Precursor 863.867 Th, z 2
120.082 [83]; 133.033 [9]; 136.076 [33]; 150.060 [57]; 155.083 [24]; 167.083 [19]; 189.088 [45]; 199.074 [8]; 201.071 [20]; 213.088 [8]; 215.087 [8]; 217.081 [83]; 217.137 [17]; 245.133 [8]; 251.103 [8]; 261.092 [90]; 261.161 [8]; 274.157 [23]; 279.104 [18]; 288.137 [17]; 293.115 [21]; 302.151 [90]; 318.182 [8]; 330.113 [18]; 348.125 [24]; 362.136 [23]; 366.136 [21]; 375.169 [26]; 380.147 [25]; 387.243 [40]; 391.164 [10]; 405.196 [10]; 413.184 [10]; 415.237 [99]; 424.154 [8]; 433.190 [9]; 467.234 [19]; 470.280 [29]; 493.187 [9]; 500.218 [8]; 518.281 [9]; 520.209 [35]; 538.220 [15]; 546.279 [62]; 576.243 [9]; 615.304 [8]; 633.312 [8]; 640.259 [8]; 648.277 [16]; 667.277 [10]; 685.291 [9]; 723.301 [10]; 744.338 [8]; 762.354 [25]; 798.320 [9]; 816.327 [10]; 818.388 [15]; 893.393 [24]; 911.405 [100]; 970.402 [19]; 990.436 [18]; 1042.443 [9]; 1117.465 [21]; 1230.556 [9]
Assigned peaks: 911.405 [y8]; 415.237 [int PGFL]; 302.151 [int PGF]; 261.092 [y2-H2O]; 120.082 [immonium F]; 546.279 [int PGFLM]; 150.060 [y1]; 136.076 [immonium Y]; 375.169 [b4-H2O]; 380.147 [int SYE]; 348.125 [y3-H2O]; 893.393 [y8-H2O]; 362.136 [int SYE-H2O]; 1117.465 [b10]; 366.136 [y3]; 970.402 [b9]; 279.104 [y2]; 288.137 [b3-H2O]; 667.277 [b6-H2O]; 816.327 [b7]; 1042.443 [y9]; 1230.556 [b11]; 685.291 [b6]; 798.320 [b7-H2O]; 433.190 [int MPGF]; 318.182 [int GFL]; 633.312 [int PGFLMS]; 424.154 [int YEM]
Shortlist:
1. FSASYEMPGFLMSEM (firm)
Modifications: none | Calculated monoisotopic mass: 1725.7089 Da | Explained intensity: 59% | Backbone bonds with an ion: 8 of 14 | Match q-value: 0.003 | Order not shown by the fragments: F1-E6, P8-G9

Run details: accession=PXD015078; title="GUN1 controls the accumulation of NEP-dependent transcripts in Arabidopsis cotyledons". Sample from Arabidopsis thaliana. Conditions of this sample: strain: Col-0; genotype: wild type; material: seedlings (cotyledons); treatment: lincomycin; time: 6 days after sowing; extract: soluble protein fraction. Digestion enzyme: trypsin. Measurements were performed with Q Exactive as the instrument.